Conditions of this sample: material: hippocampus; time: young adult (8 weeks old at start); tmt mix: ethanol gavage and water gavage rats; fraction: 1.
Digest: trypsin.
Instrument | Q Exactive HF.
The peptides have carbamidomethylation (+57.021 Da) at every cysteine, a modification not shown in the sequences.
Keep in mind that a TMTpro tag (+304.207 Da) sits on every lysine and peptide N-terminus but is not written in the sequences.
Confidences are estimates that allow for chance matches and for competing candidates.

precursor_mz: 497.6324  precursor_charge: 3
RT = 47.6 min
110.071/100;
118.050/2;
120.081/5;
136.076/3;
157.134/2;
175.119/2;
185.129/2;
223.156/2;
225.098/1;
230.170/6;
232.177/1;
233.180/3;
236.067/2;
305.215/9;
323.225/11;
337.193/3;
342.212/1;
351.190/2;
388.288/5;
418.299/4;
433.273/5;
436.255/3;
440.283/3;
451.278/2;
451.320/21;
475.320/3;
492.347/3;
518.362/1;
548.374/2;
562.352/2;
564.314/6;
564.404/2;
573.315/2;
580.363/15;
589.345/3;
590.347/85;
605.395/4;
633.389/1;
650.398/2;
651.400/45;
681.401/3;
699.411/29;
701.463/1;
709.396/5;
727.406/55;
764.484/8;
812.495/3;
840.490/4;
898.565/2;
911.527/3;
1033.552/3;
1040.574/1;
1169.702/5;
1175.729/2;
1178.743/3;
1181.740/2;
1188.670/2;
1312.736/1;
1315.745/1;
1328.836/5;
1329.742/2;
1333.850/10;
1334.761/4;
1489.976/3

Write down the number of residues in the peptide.
8 residues.

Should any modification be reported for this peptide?
No modification to report.

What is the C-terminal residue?
K, that is, lysine.

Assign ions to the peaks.
451.32 → y1 +K
580.36 → y2 +E
651.40 → y3 +A
764.48 → y4 +I
451.28 → y5^2 +H
418.30 → b1 +L
475.32 → b2 +G
590.35 → b3 +D
727.41 → b4 +H
840.49 → b5 +I
911.53 → b6 +A
1040.57 → b7 +E
633.39 → y3-H2O
709.40 → b4-H2O
562.35 → a3
699.41 → a4
812.50 → a5
157.13 → int(IA-CO)
185.13 → int(IA)
110.07 → imm H
305.22 → whole tag

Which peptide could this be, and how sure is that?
{"LGDHIAEK": "99%"}